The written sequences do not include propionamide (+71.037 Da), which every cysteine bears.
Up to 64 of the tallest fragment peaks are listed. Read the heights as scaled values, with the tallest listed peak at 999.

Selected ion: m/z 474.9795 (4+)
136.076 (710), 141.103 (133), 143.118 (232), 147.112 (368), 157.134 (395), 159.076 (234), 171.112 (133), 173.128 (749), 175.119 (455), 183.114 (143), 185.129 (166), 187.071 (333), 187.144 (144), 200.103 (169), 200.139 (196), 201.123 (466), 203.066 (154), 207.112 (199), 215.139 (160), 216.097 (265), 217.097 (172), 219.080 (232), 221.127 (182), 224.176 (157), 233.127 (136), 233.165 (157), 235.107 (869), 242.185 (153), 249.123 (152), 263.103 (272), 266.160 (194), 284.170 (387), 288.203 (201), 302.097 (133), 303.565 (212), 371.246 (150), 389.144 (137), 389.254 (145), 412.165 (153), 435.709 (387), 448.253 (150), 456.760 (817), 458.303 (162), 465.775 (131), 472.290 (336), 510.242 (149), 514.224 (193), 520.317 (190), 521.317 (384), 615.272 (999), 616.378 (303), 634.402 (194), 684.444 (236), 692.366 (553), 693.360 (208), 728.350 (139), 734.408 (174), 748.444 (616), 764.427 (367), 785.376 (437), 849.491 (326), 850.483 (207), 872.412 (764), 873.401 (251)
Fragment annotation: {"y1 +K": 147.112, "y2 +H": 284.170, "y3++ +D": 200.103, "y4 +D": 514.224, "y5 +T": 615.272, "y6 +I": 728.350, "y7 +G": 785.376, "y8 +S": 872.412, "y9++ +F": 510.242, "b2 +KI": 242.185, "b3 +F": 389.254, "b6 +TSD": 692.366, "y2-H2O": 266.160, "b2-H2O": 224.176, "b3-H2O": 371.246, "b4-H2O": 472.290, "int. DAD": 302.097}
Rank 1: KIFTSDADFSGITDDHK (prob. 99%)
Calculated mass: 1895.8901 Da | Explained intensity: 29% | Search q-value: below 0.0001 | Observed mass: 1895.889 Da | Order not shown by the fragments: K1-I2, T4-D6, A7-D8

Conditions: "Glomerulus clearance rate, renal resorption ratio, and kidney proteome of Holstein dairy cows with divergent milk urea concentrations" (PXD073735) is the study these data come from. Sample from Bos taurus. Sample details: strain: German Holstein; material: kidney cortex and medulla; medium: total mixed ration, 15% crude protein. The protein sample was treated with trypsin for digestion. Acquisition was done on Q Exactive HF.